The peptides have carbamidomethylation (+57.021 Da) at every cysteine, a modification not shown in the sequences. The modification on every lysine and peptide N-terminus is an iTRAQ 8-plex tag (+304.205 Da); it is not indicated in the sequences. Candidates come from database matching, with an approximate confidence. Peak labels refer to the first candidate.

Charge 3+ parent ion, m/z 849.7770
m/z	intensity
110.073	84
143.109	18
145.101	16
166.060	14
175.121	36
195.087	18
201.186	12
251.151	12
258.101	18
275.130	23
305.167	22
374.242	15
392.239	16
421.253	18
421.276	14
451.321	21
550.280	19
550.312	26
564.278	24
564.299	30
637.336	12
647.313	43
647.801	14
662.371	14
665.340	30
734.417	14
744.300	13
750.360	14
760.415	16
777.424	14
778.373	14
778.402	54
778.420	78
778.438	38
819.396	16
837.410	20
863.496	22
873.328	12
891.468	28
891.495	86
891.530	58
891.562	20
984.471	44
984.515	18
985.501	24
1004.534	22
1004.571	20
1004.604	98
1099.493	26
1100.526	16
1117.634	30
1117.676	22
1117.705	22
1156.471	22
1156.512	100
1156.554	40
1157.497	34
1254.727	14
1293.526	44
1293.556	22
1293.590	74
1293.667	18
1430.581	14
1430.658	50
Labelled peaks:
imm(H)	110.073
y1	175.121
HG internal	195.087
LH internal	251.151
y2-NH3	305.167
b1	392.239
y3	421.253
a2	421.276
b3	564.299
b4	665.340
b5-H2O	760.415
b5	778.420
y7-H2O	819.396
y7	837.410
b6	891.495
y8	984.471
b7	1004.604
y9	1099.493
b8	1117.676
y10	1156.512
b9	1254.727
y11	1293.590
y12	1430.658
Proposed sequence: SGDTLLLLHHGDFSAEEVFR
How sure: 99%
PTMs: only the fixed ones
Precursor mass error: +0.8 ppm
Explained intensity: 50%
Cleavages seen: 14 of 19
Taxon: Felis catus
Order not fixed by the main ion series: G2-D3, S14-E17, V18-F19

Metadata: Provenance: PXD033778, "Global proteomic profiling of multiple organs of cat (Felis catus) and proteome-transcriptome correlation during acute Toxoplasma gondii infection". Taxonomy: Felis catus. Sample details: time: 7 days post-infection. The proteins had been digested by trypsin. Which instrument? TripleTOF 5600.